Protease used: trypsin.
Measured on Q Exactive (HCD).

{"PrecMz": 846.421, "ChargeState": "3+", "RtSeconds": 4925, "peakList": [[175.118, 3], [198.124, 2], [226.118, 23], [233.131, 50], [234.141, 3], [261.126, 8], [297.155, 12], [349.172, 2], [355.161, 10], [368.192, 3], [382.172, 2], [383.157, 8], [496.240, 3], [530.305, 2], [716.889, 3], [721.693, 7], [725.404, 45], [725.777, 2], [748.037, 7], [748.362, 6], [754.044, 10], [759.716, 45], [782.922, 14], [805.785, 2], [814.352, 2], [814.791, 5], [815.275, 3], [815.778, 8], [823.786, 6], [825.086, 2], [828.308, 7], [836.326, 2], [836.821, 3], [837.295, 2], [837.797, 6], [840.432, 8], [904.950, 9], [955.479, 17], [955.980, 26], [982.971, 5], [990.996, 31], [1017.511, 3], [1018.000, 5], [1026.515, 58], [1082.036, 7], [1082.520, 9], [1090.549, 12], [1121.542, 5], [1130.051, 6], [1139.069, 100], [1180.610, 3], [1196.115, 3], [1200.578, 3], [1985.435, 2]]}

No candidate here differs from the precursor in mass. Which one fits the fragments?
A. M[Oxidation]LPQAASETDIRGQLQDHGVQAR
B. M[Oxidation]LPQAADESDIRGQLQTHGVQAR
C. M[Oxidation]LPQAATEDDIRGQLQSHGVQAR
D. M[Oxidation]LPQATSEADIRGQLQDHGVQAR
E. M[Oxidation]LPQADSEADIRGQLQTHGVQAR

Answer: C

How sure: confident
Peak annotations:
| m/z | ion |
|---|---|
| 175.12 | y_1 |
| 530.31 | y_5 |
| 1180.61 | y_11 |
| 725.40 | y_13²⁺ |
| 782.92 | y_14²⁺ |
| 840.43 | y_15²⁺ |
| 904.95 | y_16²⁺ |
| 955.48 | y_17²⁺ |
| 991.00 | y_18²⁺ |
| 1026.52 | y_19²⁺ |
| 1090.55 | y_20²⁺ |
| 1139.07 | y_21²⁺ |
| 759.72 | y_21³⁺ |
| 261.13 | b_2 |
| 1082.52 | b_20²⁺ |
| 716.89 | y_13-NH3²⁺ |
| 1017.51 | y_19-H2O²⁺ |
| 1018.00 | y_19-NH3²⁺ |
| 1082.04 | y_20-NH3²⁺ |
| 1130.05 | y_21-H2O²⁺ |
| 233.13 | a_2 |
| 825.09 | parent-CH4SO³⁺ |
| 198.12 | internal-PQ-CO |
| 226.12 | internal-PQ |
| 297.16 | internal-PQA |
| 368.19 | internal-PQAA |
| 955.98 | y_17²⁺ 13C |